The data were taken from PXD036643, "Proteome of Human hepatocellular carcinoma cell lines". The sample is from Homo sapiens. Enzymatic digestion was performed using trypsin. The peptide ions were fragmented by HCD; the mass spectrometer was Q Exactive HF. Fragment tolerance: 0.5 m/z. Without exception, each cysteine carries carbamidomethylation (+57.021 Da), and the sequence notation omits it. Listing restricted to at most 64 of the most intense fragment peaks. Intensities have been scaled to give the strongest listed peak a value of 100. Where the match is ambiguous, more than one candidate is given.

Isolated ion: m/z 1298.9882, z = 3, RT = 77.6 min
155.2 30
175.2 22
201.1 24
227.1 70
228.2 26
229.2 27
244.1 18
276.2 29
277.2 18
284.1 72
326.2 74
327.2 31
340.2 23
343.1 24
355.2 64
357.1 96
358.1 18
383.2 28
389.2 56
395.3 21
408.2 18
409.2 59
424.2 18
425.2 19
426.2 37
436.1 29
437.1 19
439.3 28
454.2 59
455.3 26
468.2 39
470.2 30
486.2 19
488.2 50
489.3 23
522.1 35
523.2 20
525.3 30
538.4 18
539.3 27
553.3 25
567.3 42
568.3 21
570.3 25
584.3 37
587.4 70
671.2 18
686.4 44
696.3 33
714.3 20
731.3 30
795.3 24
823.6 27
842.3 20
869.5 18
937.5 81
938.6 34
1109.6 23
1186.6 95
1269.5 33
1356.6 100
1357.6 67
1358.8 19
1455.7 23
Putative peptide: VAGPEVLEPMQLNFFLSNPVEQVSCGDNHVVVLTR, good
Modifications: only the fixed ones
Chemical formula: C172H272N46O53S2
Calculated mass: 3893.9444 Da
Precursor mass error: -0.4 ppm
Share of listed intensity explained: 36%
Bonds covered: 15 of 34
Observed mass: 3893.943 Da
Residues the ladder does not order: V1-E5, L7-E8, P9-Q22, G26-D27
Assignments: y1+ (175.2), y2+ (276.2), y3+ (389.2), y4+ (488.2), y5+ (587.4), y6+ (686.4), y7+ (823.6), y8+ (937.5), y10+ (1109.6), y11+ (1269.5), y12+ (1356.6), y13+ (1455.7), b5+ (454.2), b6+ (553.3), b8+ (795.3), y5-NH3+ (570.3), b5-H2O+ (436.1), y8+ isotope (938.6), y12+ isotope (1357.6)